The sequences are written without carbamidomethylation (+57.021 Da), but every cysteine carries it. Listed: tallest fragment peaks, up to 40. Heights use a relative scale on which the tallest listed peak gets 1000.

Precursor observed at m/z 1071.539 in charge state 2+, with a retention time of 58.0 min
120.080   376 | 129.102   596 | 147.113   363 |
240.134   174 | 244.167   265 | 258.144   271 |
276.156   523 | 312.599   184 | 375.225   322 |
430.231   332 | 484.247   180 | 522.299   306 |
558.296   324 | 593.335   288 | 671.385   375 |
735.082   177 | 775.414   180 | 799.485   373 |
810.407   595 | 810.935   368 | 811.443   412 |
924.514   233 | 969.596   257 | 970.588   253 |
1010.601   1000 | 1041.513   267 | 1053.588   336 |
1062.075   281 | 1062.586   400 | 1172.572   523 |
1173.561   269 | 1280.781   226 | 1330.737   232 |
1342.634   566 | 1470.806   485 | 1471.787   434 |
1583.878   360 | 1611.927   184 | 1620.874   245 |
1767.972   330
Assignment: ATKEQLKAVMDDFAAFVEK as its M+1 isotope
Confidence: 90%
Formula: C96H153N23O30S
Monoisotopic mass: 2140.0874 Da
Intensity explained: 41%
Bond coverage: 10 of 18
Residues whose order the peaks leave open: A1-E4, A8-D12, F13-A14
Peak identities: 120.080 -> immonium F, 129.102 -> y1-H2O, 147.113 -> y1, 258.144 -> y2-H2O, 276.156 -> y2, 375.225 -> y3, 430.231 -> b4, 522.299 -> y4, 558.296 -> b5, 593.335 -> y5, 671.385 -> b6, 810.407 -> b15++, 811.443 -> y7, 1342.634 -> y12

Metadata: This sample is of Homo sapiens origin. For digestion, trypsin was used. The fragmentation method was HCD.